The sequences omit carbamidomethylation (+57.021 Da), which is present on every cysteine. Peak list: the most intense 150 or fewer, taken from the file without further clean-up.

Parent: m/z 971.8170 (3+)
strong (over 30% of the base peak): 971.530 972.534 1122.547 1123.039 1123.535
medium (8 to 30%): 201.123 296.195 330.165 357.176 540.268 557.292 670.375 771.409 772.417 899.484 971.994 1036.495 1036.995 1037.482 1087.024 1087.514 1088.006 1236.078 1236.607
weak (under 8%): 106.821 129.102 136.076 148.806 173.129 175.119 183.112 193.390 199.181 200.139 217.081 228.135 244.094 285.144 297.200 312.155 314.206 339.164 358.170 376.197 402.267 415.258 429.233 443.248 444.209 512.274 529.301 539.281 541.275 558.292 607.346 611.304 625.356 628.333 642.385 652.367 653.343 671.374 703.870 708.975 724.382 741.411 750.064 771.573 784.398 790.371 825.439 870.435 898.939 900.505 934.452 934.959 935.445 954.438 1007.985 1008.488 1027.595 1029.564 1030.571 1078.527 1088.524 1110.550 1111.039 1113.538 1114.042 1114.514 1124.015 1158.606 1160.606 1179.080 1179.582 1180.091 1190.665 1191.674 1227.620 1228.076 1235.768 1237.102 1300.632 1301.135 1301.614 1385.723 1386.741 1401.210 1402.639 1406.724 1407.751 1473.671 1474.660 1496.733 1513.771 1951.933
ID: ISLENIATGFAGSMDTDYKKPGQLSNR
Reliability: 99%
Alternatives: none in contention
Modifications: none
Formula: C125H201N35O43S
Theoretical neutral mass: 2912.4338 Da
Error: -1.6 ppm
Backbone bonds with an ion: 19 of 26
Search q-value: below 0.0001
Taxon: Rhizobium johnstonii
Residues the ladder does not order: I1-S2, S13-D15, P21-L24, S25-N26
Fragment matches: [(136.076, "imm(Y)"), (173.129, "a2"), (175.119, "y1"), (183.112, "b2-H2O"), (200.139, "int NI-CO"), (201.123, "b2"), (217.081, "int DT"), (228.135, "int NI"), (244.094, "int EN"), (296.195, "b3-H2O"), (297.200, "b3-H2O 13C"), (312.155, "int SLE-H2O"), (314.206, "b3"), (330.165, "int SLE"), (339.164, "int LEN-H2O"), (357.176, "int LEN"), (376.197, "y3"), (443.248, "b4"), (444.209, "int SLEN"), (529.301, "a5"), (539.281, "b5-H2O"), (540.268, "b5-NH3"), (541.275, "b5-NH3 13C"), (557.292, "b5"), (558.292, "b5 13C"), (642.385, "a6"), (652.367, "b6-H2O"), (653.343, "y11^2"), (670.375, "b6"), (671.374, "b6 13C"), (703.870, "y12^2"), (724.382, "b7-NH3"), (741.411, "b7"), (771.409, "y7"), (772.417, "y7 13C"), (825.439, "b8-NH3"), (870.435, "y15^2"), (898.939, "y16^2"), (899.484, "b9"), (934.452, "y17^2"), (934.959, "y17^2 13C"), (1007.985, "b19^2"), (1008.488, "b19^2 13C"), (1027.595, "y9"), (1036.495, "y19^2"), (1036.995, "y19^2 13C"), (1078.527, "y20-NH3^2"), (1087.024, "y20^2"), (1113.538, "y21-H2O^2"), (1114.042, "y21-NH3^2"), (1122.547, "y21^2"), (1179.080, "y22^2"), (1179.582, "y22^2 13C"), (1180.091, "y22^2 13C2"), (1190.665, "y10"), (1191.674, "y10 13C"), (1236.078, "y23^2"), (1300.632, "y24^2"), (1301.135, "y24^2 13C"), (1406.724, "y12")]

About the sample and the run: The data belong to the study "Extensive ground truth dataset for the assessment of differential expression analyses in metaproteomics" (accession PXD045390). A ground-truth metaproteomics dataset built to benchmark statistical methods for differential protein abundance. Six microbes were grown in biological quadruplicate under one or two conditions (temperature, light, medium, or closely related strains) and their peptides were mixed at defined ratios into three background matrices (mouse feces, sterile corn root, gnotobiotic mouse feces), giving 13 mixes of different complexity in quadruplicate; pure cultures were also measured. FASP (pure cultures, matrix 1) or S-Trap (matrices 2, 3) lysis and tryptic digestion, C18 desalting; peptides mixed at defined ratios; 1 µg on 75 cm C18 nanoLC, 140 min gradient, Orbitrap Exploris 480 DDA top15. The digest was prepared with trypsin. The instrument was Orbitrap Exploris 480, and the fragmentation method was HCD.